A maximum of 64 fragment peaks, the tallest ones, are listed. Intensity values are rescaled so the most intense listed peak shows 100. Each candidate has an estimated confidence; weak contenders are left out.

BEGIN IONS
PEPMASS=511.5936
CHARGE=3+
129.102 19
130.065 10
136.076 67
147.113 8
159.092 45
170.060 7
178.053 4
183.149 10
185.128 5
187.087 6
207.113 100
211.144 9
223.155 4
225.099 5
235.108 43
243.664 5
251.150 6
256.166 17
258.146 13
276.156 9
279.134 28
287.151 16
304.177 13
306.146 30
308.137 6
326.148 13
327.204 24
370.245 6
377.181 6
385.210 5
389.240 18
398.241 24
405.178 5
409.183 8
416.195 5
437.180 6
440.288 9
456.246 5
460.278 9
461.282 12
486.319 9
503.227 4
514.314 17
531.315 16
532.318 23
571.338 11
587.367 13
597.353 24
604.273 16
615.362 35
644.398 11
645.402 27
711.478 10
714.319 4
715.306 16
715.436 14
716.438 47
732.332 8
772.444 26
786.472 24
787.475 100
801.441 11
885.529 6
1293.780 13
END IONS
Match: FRPLTWQTSHPY - very high, 99%
Mods: none
Formula: C73H101N19O18
Precursor mass error: +1.2 ppm
Matched intensity: 31%
Bonds covered: 8 of 11
Organism: Mus musculus
Residues the ladder does not order: F1-R2, P3-L4, P11-Y12
Matched peaks: 136.08: imm. Y | 159.09: imm. W | 279.13: y2 | 287.15: b2-NH3 | 304.18: b2 | 308.14: int. TSH-H2O | 326.15: int. TSH | 416.20: y3 | 456.25: b7-H2O++ | 486.32: a4 | 503.23: y4 | 514.31: b4 | 587.37: a5 | 597.35: b5-H2O | 604.27: y5 | 615.36: b5 | 714.32: y6-H2O | 715.31: y6-NH3 | 732.33: y6 | 801.44: b6

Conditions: organism=Mus musculus. Mouse spermatogonial stem cells were differentiated in vitro for 48 h by co-culture with testicular somatic cells, and lysates were used for pull-down with biotinylated histone H3 peptides. Unmodified H3, H3K9me2 and H3S10ph peptide baits (three replicates each) were compared to identify modification-specific binding proteins. The sample: strain: EGFP-SSC cell line; material: spermatogonial stem cell lysate; treatment: H3K9me2 peptide bait; time: 48 h differentiation co-culture; extract: biotin-streptavidin peptide pull-down, on-bead digest. Digestion: trypsin. Data acquired on Orbitrap Fusion Lumos. Processing: isotope clusters collapsed and converted to charge 1; other peaks left as measured.